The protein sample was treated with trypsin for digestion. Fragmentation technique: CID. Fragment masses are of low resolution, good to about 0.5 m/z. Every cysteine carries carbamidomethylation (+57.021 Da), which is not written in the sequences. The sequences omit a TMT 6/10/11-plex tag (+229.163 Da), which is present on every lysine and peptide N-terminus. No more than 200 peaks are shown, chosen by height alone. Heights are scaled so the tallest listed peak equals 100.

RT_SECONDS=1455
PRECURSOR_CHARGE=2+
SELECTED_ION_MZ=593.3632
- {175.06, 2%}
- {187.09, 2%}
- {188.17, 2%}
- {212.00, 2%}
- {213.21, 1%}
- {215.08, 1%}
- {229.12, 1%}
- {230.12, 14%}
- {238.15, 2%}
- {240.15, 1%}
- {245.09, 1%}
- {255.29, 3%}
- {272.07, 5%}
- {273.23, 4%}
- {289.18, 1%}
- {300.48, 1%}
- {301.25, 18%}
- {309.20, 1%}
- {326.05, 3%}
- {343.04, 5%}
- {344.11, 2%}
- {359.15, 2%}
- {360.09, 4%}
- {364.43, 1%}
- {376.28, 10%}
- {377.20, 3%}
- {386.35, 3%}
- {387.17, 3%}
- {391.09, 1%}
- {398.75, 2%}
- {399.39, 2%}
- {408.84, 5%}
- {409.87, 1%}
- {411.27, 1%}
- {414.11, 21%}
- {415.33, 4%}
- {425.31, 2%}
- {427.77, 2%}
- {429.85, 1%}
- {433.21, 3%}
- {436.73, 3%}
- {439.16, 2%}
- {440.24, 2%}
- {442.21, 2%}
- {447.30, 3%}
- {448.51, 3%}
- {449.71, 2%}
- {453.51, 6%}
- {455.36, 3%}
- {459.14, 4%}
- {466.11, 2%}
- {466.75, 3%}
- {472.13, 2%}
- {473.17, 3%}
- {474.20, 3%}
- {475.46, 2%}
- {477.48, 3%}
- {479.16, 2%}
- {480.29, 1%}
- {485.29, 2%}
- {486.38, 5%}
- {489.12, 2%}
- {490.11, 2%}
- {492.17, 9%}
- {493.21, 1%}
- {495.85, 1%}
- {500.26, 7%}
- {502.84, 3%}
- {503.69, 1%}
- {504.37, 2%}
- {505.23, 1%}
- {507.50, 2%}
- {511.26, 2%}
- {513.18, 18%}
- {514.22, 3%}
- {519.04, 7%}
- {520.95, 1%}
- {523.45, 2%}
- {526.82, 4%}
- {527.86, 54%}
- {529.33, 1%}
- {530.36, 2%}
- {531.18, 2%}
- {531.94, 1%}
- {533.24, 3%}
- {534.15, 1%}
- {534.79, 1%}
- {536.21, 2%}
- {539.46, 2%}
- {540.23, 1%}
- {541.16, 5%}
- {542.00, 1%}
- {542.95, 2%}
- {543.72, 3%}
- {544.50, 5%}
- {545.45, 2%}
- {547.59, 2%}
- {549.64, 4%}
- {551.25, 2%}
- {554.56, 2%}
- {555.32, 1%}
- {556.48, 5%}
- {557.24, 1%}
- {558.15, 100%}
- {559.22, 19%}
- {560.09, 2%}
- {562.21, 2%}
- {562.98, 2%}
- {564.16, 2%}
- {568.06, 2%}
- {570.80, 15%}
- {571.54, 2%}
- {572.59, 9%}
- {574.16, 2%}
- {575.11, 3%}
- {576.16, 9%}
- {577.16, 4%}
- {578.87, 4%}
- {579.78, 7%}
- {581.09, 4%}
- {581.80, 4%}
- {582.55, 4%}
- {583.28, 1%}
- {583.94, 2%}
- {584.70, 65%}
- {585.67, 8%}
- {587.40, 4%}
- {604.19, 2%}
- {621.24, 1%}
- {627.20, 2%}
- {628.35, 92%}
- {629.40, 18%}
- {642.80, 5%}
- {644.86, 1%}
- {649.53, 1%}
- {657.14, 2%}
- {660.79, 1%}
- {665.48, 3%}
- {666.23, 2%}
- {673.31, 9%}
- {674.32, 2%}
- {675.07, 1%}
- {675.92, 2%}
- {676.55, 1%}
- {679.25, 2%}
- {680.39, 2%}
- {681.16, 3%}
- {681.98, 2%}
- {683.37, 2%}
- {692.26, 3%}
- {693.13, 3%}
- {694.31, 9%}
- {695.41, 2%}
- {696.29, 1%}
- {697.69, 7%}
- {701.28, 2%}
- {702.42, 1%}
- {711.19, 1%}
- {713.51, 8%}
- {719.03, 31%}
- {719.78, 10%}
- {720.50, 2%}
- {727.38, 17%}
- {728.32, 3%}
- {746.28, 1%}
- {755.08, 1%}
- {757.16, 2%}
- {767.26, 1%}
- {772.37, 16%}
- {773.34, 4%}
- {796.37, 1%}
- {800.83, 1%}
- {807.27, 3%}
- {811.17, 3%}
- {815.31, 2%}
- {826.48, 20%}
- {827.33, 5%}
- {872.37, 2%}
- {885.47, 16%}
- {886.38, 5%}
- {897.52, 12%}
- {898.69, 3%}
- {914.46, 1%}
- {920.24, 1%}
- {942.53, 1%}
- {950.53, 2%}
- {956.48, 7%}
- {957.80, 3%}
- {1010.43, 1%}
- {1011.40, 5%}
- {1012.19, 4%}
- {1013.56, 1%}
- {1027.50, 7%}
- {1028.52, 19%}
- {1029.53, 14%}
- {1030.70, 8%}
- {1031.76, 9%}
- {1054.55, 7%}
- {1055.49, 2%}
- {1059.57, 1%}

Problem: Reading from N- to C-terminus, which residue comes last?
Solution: Arginine, symbol R.

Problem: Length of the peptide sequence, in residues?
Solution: Residues: 9.

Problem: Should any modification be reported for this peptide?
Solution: No modifications to list.

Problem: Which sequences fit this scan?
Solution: AIVDVVANR, 99%

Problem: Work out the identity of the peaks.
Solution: y1 +R at 175.06; y3 +AN at 360.09; y4 +V at 459.14; y4++ at 230.12; y5 +V at 558.15; y6 +D at 673.31; y7 +V at 772.37; y8 +I at 885.47; b1 +A at 301.25; b2 +I at 414.11; b3 +V at 513.18; b4 +D at 628.35; b5 +V at 727.38; b6 +V at 826.48; b7 +A at 897.52; y2-NH3 at 272.07; y4-NH3 at 442.21; prec-H2O++ at 584.70; b3 isotope at 514.22; y5 isotope at 559.22; b4 isotope at 629.40; y6 isotope at 674.32; b5 isotope at 728.32; y7 isotope at 773.34; b6 isotope at 827.33; y8 isotope at 886.38; b7 isotope at 898.69

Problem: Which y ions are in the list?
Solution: y1, y3, y4, y5, y6, y7 and y8.